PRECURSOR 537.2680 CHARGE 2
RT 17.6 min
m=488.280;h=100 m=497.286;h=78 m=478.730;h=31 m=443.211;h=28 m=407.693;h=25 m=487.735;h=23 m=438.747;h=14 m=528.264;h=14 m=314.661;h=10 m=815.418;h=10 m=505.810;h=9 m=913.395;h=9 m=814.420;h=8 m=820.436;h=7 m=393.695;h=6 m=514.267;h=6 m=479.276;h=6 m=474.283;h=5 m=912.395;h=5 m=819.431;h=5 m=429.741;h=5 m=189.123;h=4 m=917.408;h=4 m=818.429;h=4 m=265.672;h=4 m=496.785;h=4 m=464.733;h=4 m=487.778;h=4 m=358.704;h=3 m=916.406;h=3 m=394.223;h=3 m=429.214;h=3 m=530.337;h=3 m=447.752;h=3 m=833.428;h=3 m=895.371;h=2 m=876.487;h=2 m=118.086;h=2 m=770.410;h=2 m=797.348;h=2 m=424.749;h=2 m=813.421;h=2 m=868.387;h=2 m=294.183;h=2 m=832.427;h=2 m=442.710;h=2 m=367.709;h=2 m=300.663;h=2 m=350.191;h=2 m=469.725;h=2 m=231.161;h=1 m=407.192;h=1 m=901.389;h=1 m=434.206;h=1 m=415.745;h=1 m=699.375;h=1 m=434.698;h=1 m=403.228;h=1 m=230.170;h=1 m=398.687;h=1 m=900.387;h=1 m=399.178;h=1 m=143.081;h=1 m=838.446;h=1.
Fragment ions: 118.09 [y1], 189.12 [y2], 407.69 [b4^2], 443.21 [b5^2], 478.73 [b6^2], 530.34 [b2-98], 797.35 [b4-17], 358.70 [b4-98^2], 398.69 [b4-18^2], 399.18 [b4-17^2], 868.39 [b5-17], 394.22 [b5-98^2], 434.21 [b5-18^2], 434.70 [b5-17^2], 429.74 [b6-98^2], 469.73 [b6-18^2], 488.28 [prec-98^2], 528.26 [prec-18^2], 143.08 [internal AA]
Candidate peptides:
* (+304.21)-RS(+79.97)GEAAV (confidence 0.95)
Modified residues: a TMTpro tag on the N-terminus and phosphorylation on S2
Theoretical neutral mass: 1072.5239 Da
Bond coverage: 3 of 6
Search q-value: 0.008
Order not fixed by the main ion series: R1-E4

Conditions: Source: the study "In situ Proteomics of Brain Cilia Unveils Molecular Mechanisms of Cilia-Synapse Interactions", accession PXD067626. The sample was sourced from Mus musculus. Sample conditions: extract: streptavidin-enriched biotinylated proteins. Proteins were digested with trypsin. Which fragmentation method? HCD.